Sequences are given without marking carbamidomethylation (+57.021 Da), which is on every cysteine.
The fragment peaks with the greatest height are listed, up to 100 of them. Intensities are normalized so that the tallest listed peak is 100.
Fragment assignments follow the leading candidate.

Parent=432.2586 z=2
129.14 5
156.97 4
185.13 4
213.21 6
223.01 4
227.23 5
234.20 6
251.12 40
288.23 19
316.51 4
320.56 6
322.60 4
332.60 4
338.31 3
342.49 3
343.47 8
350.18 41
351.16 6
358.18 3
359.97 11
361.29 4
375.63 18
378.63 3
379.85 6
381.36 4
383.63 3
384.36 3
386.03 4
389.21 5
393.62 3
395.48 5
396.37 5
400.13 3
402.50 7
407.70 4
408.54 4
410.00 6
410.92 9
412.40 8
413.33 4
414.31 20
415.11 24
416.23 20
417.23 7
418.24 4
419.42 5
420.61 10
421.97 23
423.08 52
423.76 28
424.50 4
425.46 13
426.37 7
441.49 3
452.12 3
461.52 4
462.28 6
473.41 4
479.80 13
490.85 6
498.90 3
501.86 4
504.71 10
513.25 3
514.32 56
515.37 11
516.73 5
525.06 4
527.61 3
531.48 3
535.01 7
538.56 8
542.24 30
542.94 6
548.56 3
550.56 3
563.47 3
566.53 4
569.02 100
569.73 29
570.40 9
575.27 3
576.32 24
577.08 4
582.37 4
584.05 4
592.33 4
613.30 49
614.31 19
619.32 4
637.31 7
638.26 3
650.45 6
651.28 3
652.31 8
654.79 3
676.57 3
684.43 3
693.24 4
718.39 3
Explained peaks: 514.32 = y4, 423.08 = prec-H2O 2+, 613.30 = y5, 350.18 = b3, 251.12 = b2, 576.32 = b5, 288.23 = y2, 614.31 = y5 isotope, 375.63 = y6 2+, 515.37 = y4 isotope, 351.16 = b3 isotope
ID: LHVPELR
ID confidence: probable
Mods: none
Elemental formula: C39H66N12O10
Precursor error: +0.2 ppm
Cleavages seen: 4 of 6
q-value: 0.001
Protein match: V-type proton ATPase subunit C (KP509_20G066700, A0A8T2SJE8)
Residues: 39-45
Observed mass: 862.503 Da

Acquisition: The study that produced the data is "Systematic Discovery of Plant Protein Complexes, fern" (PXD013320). Sampled organism(s): Ceratopteris richardii. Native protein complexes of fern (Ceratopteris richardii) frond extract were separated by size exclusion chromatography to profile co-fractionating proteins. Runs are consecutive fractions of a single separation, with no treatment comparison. The digestion used trypsin. Acquisition instrument: Orbitrap Fusion. Fragment tolerance: 0.5 m/z.